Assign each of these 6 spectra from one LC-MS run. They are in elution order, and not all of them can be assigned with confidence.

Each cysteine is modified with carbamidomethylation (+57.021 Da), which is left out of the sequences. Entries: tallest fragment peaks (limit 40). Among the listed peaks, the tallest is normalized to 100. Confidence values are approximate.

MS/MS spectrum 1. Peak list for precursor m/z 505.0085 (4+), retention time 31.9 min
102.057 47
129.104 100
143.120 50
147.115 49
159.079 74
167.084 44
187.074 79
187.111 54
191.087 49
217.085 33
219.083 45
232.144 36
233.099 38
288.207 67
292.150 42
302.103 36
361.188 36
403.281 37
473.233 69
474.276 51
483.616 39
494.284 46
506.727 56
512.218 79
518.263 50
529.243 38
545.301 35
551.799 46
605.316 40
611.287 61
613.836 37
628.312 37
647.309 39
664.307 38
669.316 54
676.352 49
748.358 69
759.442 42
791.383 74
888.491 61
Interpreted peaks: [(147.115, "y1"), (759.442, "y6"), (888.491, "y7"), (494.284, "y8++"), (551.799, "y9++"), (529.243, "b4"), (628.312, "b5"), (129.104, "y1-H2O"), (512.218, "b4-NH3"), (611.287, "b5-NH3"), (506.727, "b9-H2O++"), (302.103, "internal DAD"), (102.057, "immonium E")]
Proposed peptide: QDREVTDADVEENIKQK 90%
Mods: none | Share of listed intensity explained: 34% | Bond coverage: 7 of 16 | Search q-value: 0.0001 | Protein: Trigger factor (tig, A0A4R9CHU2) | Protein's organism: Carnobacterium divergens
Probably co-isolated: M[Oxidation]ADAMIEGR [z=2] - b2 219.083, y2 232.144, y3 361.188, y4 474.276, y5 605.316, y6 676.352, y7 791.383

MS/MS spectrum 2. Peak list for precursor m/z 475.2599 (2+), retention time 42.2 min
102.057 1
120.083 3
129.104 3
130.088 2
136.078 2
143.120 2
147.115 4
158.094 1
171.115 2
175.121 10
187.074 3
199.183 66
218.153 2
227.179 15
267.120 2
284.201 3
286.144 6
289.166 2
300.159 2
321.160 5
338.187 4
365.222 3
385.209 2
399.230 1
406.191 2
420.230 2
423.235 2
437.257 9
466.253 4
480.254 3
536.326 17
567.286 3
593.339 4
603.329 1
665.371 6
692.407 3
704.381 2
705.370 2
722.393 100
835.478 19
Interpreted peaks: [(147.115, "y1"), (218.153, "y2"), (365.222, "y3"), (480.254, "y4"), (593.339, "y5"), (692.407, "y6"), (129.104, "y1-H2O"), (130.088, "y1-NH3"), (567.286, "b5-H2O"), (466.253, "parent-H2O++"), (102.057, "immonium E"), (120.083, "immonium F")]
Proposed peptide: QEVLDFAK 90%
Mods: none | Share of listed intensity explained: 11% | Bond coverage: 6 of 7 | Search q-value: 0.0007
Probably co-isolated: LLGEVVYR [z=2] - y1 175.121, b2 227.179, b3 284.201, y2 338.187, y3 437.257, y4 536.326, y5 665.371, y6 722.393, y7 835.478

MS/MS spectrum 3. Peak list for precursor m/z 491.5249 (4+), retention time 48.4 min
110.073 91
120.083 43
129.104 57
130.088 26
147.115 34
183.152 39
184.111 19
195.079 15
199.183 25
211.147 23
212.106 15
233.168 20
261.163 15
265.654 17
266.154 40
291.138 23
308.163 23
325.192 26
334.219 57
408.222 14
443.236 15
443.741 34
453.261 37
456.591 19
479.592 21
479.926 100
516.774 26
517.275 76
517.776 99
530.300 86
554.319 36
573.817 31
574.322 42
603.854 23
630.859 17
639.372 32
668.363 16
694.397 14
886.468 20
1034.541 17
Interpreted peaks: [(147.115, "y1"), (694.397, "y6"), (554.319, "y10++"), (603.854, "y11++"), (639.372, "y12++"), (129.104, "y1-H2O"), (130.088, "y1-NH3"), (630.859, "y12-NH3++")]
Proposed peptide: LSGDEALAVADKVYQAGKK 90%
Mods: none | Share of listed intensity explained: 17% | Bond coverage: 5 of 18 | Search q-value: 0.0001 | Protein: tRNA modification GTPase MnmE (mnmE, A0A5F0MXY8) | Protein's organism: Carnobacterium divergens

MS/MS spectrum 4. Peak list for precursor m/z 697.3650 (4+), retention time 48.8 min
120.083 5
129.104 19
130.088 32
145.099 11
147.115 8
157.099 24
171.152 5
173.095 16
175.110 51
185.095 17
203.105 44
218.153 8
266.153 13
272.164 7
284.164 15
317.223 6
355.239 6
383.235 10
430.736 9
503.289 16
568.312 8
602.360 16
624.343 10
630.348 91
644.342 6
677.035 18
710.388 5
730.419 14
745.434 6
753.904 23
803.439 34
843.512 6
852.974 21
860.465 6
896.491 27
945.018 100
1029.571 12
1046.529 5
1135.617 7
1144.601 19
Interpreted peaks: [(147.115, "y1"), (317.223, "y3"), (1135.617, "y11"), (568.312, "y11++"), (173.095, "b2"), (272.164, "b3"), (129.104, "y1-H2O"), (130.088, "y1-NH3"), (145.099, "a2"), (120.083, "immonium F")]
Proposed peptide: TAVVDISNDAM[Oxidation]KDKFPGGETLTYGLK 60%

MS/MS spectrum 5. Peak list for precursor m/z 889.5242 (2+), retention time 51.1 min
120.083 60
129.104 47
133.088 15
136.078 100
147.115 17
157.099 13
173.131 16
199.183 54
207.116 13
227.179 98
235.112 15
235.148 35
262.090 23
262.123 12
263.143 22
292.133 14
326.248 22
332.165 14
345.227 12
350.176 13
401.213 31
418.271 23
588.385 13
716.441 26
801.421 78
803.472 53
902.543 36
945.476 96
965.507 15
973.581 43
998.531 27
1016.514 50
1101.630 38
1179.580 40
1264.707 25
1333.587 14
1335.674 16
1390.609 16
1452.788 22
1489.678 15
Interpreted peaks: [(147.115, "y1"), (418.271, "y4"), (588.385, "y6"), (716.441, "y8"), (803.472, "y9"), (902.543, "y10"), (973.581, "y11"), (1264.707, "y13"), (1452.788, "y15"), (227.179, "b2"), (326.248, "b3"), (129.104, "y1-H2O"), (199.183, "a2"), (292.133, "internal YQ"), (136.078, "immonium Y")]
Proposed peptide: IIVSTYQAVSGAGISAIK 90%
Mods: none | Share of listed intensity explained: 46% | Bond coverage: 10 of 17 | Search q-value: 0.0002 | Protein: Aspartate-semialdehyde dehydrogenase (asd, A0AAW8R7L7) | Protein's organism: Carnobacterium divergens
Probably co-isolated: GVFNEEDEHYLGVYAGSPTEEGLR [z=3] - b2 157.099, y3 345.227, y7 801.421, y9 945.476, y10 1016.514, y11 1179.580, b11 1333.587, y13 1335.674, b12 1390.609, b13 1489.678

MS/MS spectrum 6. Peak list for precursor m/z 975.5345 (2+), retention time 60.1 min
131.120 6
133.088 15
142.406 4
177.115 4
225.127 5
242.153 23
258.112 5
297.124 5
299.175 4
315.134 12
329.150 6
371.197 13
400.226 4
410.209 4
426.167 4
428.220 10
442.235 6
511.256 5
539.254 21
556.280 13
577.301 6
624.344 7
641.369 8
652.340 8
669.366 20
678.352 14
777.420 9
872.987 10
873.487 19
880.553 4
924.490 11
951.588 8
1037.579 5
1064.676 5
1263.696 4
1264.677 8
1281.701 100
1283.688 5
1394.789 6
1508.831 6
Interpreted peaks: [(577.301, "y5"), (678.352, "y6"), (777.420, "y7"), (924.490, "y8"), (1037.579, "y9"), (1281.701, "y11"), (1394.789, "y12"), (1508.831, "y13"), (242.153, "b2"), (371.197, "b3"), (442.235, "b4"), (556.280, "b5"), (669.366, "b6"), (1263.696, "y11-H2O"), (1264.677, "y11-NH3"), (225.127, "b2-NH3"), (539.254, "b5-NH3"), (652.340, "b6-NH3"), (641.369, "a6"), (258.112, "internal QE"), (297.124, "internal EAN-H2O"), (299.175, "internal ANI"), (315.134, "internal EAN"), (329.150, "internal QEA"), (428.220, "internal EANI")]
Proposed peptide: LQEANIPFLFVTNNTTK 99%
Mods: none | Share of listed intensity explained: 76% | Bond coverage: 10 of 16 | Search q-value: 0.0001

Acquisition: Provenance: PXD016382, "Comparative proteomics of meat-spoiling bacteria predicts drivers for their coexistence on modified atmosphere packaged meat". Conditions of this sample: material: bacterial cells; medium: meat simulation medium; time: exponential growth phase. The protein sample was treated with trypsin for digestion. Recorded with HCD fragmentation (instrument: Q Exactive HF-X).